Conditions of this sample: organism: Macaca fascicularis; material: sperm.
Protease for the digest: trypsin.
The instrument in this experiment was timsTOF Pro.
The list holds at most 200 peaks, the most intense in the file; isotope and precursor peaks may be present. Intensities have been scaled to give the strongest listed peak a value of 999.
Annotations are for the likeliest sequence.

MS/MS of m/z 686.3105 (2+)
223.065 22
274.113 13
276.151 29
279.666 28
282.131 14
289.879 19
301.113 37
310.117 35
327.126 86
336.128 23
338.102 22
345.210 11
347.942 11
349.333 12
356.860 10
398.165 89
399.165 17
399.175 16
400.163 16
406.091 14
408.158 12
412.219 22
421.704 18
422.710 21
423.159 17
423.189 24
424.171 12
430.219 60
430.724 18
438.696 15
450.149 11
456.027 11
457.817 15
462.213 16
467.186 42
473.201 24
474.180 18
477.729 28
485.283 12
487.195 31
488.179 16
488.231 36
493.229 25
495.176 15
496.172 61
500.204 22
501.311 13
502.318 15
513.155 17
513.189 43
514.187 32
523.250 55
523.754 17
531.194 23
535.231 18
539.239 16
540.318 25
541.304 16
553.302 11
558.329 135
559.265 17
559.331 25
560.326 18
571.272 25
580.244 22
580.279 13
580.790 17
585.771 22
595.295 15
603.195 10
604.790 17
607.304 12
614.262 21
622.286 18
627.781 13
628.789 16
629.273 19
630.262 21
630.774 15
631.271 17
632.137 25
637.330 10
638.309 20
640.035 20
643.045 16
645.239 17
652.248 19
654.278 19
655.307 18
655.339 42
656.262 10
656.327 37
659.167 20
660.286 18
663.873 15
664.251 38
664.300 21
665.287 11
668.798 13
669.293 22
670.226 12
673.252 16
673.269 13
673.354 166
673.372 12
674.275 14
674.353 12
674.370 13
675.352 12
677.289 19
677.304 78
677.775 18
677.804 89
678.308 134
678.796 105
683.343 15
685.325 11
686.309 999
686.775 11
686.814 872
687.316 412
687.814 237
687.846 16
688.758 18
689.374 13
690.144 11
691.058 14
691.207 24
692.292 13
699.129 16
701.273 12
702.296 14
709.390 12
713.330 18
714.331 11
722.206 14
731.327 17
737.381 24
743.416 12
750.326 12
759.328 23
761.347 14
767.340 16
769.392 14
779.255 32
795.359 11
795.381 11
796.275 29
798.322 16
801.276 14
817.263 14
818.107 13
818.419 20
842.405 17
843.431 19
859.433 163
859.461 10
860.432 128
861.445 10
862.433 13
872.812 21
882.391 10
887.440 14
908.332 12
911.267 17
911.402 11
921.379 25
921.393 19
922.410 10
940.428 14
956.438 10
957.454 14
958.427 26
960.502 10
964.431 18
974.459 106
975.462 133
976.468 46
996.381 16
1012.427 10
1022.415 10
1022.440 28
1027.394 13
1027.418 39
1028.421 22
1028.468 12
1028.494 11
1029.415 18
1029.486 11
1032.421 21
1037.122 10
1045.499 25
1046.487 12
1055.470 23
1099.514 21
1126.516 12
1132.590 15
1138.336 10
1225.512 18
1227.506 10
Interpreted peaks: 345.21 y3, 501.31 y4, 558.33 y5, 673.35 y6, 859.43 y7, 430.22 y7²⁺, 974.46 y8, 1045.50 y9, 523.25 y9²⁺, 580.28 y10²⁺, 327.13 b3, 398.17 b4, 513.19 b5, 1027.42 b9, 1225.51 b11, 540.32 y5-H2O, 541.30 y5-NH3, 655.34 y6-H2O, 656.33 y6-NH3, 842.41 y7-NH3, 421.70 y7-NH3²⁺, 956.44 y8-H2O, 1028.47 y9-NH3, 571.27 y10-H2O²⁺, 622.29 y11-NH3²⁺, 495.18 b5-H2O, 796.28 b7-H2O, 677.30 precursor-H2O²⁺, 677.80 precursor-NH3²⁺, 686.31 precursor²⁺, 301.11 int NAD, 399.17 b4 iso1, 430.72 y7²⁺ iso1, 523.75 y9²⁺ iso1, 559.33 y5 iso1, 674.35 y6 iso1, 678.31 precursor-NH3²⁺ iso1, 686.81 precursor²⁺ iso1, 687.32 precursor²⁺ iso2, 687.81 precursor²⁺ iso3, 860.43 y7 iso1, 1028.42 b9 iso1, 1029.42 b9 iso2
Sequence: (pyro)-ETNADWDGRPTK [0.70]; or none of these [0.30]
Observed mass: 1370.606 Da